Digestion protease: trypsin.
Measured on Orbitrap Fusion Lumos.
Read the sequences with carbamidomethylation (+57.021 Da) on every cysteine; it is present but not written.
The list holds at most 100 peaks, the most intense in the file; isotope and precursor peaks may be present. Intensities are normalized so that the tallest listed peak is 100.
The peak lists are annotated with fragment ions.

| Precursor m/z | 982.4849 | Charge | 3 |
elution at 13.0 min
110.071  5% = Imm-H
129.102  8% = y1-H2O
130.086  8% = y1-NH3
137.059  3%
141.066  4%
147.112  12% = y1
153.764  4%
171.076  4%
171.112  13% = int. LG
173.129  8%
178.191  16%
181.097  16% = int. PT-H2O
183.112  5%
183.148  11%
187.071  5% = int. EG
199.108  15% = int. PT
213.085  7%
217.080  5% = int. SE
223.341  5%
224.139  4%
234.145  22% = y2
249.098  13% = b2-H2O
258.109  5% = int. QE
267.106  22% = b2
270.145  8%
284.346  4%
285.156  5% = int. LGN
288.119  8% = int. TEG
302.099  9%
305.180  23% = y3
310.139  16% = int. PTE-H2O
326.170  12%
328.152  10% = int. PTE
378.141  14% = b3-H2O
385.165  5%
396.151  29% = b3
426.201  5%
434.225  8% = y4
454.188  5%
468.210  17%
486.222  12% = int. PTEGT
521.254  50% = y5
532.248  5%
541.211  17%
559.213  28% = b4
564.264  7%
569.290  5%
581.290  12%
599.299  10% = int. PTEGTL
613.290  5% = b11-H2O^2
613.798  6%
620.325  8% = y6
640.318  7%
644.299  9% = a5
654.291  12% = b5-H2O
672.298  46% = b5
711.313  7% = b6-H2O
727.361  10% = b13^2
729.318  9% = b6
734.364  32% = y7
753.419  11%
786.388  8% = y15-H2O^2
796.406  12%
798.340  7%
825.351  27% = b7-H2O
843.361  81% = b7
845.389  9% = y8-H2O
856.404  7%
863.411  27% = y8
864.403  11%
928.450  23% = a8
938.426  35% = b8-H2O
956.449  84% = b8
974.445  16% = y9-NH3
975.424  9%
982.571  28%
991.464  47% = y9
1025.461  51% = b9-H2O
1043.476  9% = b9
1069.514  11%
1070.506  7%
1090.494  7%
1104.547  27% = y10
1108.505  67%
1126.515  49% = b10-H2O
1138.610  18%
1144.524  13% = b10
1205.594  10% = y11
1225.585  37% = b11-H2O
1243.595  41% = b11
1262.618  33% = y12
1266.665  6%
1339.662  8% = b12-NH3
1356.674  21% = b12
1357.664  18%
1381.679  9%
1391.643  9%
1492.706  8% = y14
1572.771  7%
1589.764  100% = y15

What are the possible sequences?
EHEYLGNLSTVLPTEGTLQENVSEASK 0.99

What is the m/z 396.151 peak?
m/z: 396.151 | Ion: b3 | Description: the first 3 residues (EHE), charge 1+

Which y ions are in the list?
y1, y2, y3, y4, y5, y6, y7, y8, y9, y10, y11, y12, y14 and y15.